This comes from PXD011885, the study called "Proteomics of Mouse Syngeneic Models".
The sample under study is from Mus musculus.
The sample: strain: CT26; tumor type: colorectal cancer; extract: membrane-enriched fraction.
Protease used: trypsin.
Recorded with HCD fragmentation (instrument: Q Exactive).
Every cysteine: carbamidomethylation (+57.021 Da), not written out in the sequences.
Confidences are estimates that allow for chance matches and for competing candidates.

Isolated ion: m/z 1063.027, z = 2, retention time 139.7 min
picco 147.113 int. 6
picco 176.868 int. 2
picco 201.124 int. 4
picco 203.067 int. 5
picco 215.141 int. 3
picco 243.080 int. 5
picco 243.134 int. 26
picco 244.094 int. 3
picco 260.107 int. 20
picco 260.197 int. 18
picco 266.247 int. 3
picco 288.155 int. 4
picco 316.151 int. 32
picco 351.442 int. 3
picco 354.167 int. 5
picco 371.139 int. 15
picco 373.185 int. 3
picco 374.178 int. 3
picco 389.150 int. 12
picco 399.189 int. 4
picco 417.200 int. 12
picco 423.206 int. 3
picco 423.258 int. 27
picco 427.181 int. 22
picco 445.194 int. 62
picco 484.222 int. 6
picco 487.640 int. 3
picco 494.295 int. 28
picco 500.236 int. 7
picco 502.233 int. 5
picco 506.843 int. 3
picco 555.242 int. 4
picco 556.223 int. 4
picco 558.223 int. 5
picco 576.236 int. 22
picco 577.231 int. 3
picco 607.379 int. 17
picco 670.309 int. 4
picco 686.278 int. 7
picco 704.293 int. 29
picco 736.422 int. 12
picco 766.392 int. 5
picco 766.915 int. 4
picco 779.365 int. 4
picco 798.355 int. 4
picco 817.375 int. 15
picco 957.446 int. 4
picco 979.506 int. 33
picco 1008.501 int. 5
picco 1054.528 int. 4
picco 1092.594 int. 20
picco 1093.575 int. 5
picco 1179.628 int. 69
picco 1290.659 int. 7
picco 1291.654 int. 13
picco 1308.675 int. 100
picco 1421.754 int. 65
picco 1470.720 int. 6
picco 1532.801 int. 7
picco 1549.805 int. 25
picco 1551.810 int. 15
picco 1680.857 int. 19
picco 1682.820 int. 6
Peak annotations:
y1 +K: 147.113
y2 +L: 260.197
y3 +Y: 423.258
y4 +A: 494.295
y5 +L: 607.379
y6 +E: 736.422
y8 +NE: 979.506
y9 +L: 1092.594
y10 +S: 1179.628
y11 +E: 1308.675
y12 +I: 1421.754
y13 +Q: 1549.805
y14 +M: 1680.857
b2 +SD: 203.067
b3 +L: 316.151
b4 +E: 445.194
b5 +M: 576.236
b6 +Q: 704.293
b7 +I: 817.375
y11-H2O: 1290.659
y11-NH3: 1291.654
y13-NH3: 1532.801
y13-H2O 2+: 766.392
b4-H2O: 427.181
b5-H2O: 558.223
b6-H2O: 686.278
a3: 288.155
a4: 417.200
p-NH3 2+: 1054.528
int SL: 201.124
int LE-CO: 215.141
int LE: 243.134
int NE: 244.094
int MQ: 260.107
int EMQ-H2O: 371.139
int LEM: 374.178
int EMQ: 389.150
int LEMQ: 502.233
Suggested sequence: SDLEMQIESLNEELAYLK, 99%
Modified residues: none; Calculated monoisotopic mass: 2124.0297 Da; Matched intensity: 87%; Bond coverage: 15 of 17; Protein: Keratin, type I cytoskeletal 10 (Krt10, P02535); Taxon: Mus musculus; Observed mass: 2124.039 Da; Stretches of unproven order: S1-D2, N11-E12